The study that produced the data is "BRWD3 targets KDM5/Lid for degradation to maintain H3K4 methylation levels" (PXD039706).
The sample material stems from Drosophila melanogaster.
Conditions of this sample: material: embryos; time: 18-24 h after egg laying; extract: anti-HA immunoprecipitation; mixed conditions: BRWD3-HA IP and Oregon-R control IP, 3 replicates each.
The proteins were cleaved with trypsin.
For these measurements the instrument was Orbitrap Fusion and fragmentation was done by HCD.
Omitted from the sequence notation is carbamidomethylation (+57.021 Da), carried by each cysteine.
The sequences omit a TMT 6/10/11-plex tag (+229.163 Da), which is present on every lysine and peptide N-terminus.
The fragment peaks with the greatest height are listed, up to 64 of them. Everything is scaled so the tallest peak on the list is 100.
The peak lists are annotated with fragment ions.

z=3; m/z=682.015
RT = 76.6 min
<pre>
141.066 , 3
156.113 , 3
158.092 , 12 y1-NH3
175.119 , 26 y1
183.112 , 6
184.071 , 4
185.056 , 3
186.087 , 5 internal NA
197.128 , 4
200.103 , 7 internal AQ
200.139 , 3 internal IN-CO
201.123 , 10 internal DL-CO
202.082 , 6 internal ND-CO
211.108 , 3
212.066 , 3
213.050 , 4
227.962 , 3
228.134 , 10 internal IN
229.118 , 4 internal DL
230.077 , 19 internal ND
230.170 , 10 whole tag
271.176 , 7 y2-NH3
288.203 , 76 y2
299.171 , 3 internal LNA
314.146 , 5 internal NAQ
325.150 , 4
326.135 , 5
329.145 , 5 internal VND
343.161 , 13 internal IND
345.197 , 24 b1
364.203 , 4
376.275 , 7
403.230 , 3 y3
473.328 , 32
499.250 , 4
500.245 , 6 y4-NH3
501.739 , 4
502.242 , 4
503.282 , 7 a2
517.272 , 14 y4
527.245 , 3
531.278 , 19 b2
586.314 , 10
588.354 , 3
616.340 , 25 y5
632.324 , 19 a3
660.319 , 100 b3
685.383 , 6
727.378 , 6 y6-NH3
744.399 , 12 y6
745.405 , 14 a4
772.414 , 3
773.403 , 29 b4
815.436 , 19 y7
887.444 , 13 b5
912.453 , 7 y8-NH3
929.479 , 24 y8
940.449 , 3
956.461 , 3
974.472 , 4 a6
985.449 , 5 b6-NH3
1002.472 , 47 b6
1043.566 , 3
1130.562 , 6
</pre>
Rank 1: DWEINDLNAQVNDLR [firm]
Calculated mass: 2043.0224 Da
Share of listed intensity explained: 81%
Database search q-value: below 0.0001
Source protein: Troponin I (wupA, P36188)
Species: Drosophila melanogaster
Order taken from the database: none